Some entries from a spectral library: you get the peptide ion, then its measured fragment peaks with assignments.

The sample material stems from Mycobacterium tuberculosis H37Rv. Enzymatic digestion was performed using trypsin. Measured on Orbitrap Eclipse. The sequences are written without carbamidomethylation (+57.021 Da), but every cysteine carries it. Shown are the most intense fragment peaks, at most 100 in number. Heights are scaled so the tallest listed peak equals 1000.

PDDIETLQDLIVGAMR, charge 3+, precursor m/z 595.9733
120.080:50 125.988:45 126.785:47 131.909:48 141.496:45 147.044:55 149.046:57 164.203:60
166.076:52 175.118:66 [y1] 181.668:163 199.133:753 244.093:90 [internal QD] 328.113:107 [b3] 355.071:128 356.071:274
357.179:68 [internal LQD] 358.069:290 381.142:91 409.178:328 413.206:99 [a4] 434.219:684 [y4] 437.209:385 441.201:132 [b4]
533.287:1000 [y5] 570.242:227 [b5] 609.547:87 646.372:474 [y6] 653.285:95 [b6-H2O] 671.290:198 [b6] 759.461:174 [y7] 784.369:127 [b7]
874.481:189 [y8] 1027.462:378 [b9]
Probability correct: 99%

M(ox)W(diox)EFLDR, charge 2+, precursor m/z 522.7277
110.072:103 112.087:49 [imm R-NH3] 120.081:298 [imm F] 123.409:38 128.107:39 129.102:112 130.065:97 130.086:94
133.065:263 133.074:51 136.076:117 143.118:80 146.060:120 147.113:70 148.041:52 149.045:89
158.092:99 [y1-NH3] 159.077:42 159.091:143 [imm W] 165.069:140 170.060:84 173.129:88 174.055:447 175.088:44
175.119:722 [y1] 180.965:49 181.651:108 181.669:109 183.149:159 185.127:66 185.313:47 187.069:49
187.108:55 199.182:106 200.139:58 202.050:93 209.127:53 211.145:87 225.241:52 233.165:66
273.120:64 [y2-NH3] 274.120:112 282.054:92 283.049:149 287.057:67 288.203:131 290.146:321 [y2] 293.270:51
297.160:65 301.060:173 303.060:76 338.116:90 [a2] 346.975:64 366.112:114 [b2] 386.203:92 [y3-NH3] 403.170:103
403.231:487 [y3] 419.924:60 431.160:104 [b3-CH4SO] 445.199:62 479.196:59 490.729:165 [parent-CH4SO^2+] 494.317:117 495.160:150 [b3]
525.306:67 547.290:74 548.273:89 550.300:1000 [y4] 661.335:261 [y5-H2O] 679.343:989 [y5] 711.384:62 718.400:73
734.343:82 817.485:83 879.407:120 [y6-H2O] 880.389:364 [y6-NH3] 897.418:199 [y6] 907.394:408 908.409:131
Probability correct: 90%